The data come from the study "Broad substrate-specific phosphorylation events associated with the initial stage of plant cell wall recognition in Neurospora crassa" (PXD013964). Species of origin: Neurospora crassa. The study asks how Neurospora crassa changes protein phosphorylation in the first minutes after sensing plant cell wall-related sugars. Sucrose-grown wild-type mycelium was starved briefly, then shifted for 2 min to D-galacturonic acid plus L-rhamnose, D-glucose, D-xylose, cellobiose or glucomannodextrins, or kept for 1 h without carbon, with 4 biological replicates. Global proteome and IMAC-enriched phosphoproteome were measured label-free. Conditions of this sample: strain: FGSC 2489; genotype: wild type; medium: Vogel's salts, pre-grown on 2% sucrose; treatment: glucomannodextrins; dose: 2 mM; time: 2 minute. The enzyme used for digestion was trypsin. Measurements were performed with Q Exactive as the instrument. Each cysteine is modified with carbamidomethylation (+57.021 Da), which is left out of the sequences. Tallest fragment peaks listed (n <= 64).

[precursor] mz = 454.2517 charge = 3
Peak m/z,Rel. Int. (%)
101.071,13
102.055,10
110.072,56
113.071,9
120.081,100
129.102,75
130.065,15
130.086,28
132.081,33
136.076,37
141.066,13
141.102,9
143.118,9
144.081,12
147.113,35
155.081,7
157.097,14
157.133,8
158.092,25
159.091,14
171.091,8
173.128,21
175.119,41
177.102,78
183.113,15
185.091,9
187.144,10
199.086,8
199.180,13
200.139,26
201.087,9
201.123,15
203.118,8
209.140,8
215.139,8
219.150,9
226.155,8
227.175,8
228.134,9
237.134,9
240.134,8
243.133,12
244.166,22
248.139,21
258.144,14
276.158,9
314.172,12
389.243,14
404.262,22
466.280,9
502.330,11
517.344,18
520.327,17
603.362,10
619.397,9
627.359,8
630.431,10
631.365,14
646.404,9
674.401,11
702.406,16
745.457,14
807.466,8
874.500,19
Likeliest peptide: NATTVEDLITRK
P(correct): 90%
PTMs: none | Calculated mass: 1359.7358 Da | Backbone bonds with an ion: 6 of 11 | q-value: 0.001 | Protein match: Thiamine thiazole synthase (NCU06110, Q1K6I4) | Position in protein: 180-191 | Species: Neurospora crassa | Measured neutral mass: 1359.733 Da | Order not fixed by the main ion series: N1-V5, T10-R11
What each peak is: 102.055 is imm E | 129.102 is y1-H2O | 130.086 is y1-NH3 | 147.113 is y1 | 158.092 is a2 | 404.262 is y3 | 517.344 is y4 | 630.431 is y5 | 745.457 is y6 | 874.500 is y7